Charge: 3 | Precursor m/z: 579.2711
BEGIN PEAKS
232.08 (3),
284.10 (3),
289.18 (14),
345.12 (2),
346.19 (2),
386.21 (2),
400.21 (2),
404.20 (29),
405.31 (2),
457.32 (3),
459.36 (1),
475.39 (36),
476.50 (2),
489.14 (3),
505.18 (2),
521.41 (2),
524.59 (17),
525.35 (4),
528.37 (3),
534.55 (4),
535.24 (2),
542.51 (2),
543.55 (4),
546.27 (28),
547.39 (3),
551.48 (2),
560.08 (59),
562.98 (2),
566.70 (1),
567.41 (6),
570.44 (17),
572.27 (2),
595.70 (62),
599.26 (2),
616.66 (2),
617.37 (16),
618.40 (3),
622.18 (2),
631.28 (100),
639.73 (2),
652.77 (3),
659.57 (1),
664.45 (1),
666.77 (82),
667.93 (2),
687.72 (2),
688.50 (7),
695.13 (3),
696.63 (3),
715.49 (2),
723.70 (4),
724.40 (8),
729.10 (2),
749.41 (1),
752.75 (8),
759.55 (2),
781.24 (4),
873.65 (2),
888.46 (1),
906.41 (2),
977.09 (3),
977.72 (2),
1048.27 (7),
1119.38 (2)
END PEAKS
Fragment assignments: 232.08 (y2) | 289.18 (y3) | 404.20 (y4) | 475.39 (y5) | 546.27 (y6) | 617.37 (y7) | 688.50 (y8) | 759.55 (y9) | 906.41 (b11) | 489.14 (b12^2+) | 524.59 (b13^2+) | 1119.38 (b14) | 560.08 (b14^2+) | 595.70 (b15^2+) | 631.28 (b16^2+) | 666.77 (b17^2+) | 724.40 (b18^2+) | 752.75 (b19^2+) | 386.21 (y4-H2O) | 457.32 (y5-H2O) | 405.31 (y4 13C) | 476.50 (y5 13C) | 547.39 (y6 13C) | 618.40 (y7 13C)
Suggested sequence: YGGLGGGSDAAAAAAAADGGR, tentative, 50% / YGGIGGGSDAAAAAAAADGGR, tentative, 50%
The I/L forms fit the peaks equally well.
Neutral mass: 1734.791 Da

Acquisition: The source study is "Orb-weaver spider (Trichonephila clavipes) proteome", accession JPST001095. The sample comes from Trichonephila clavipes. Peptides were generated by digestion with trypsin. Analysis was carried out on LTQ Orbitrap. MS2 resolution: low (0.5 m/z tolerance).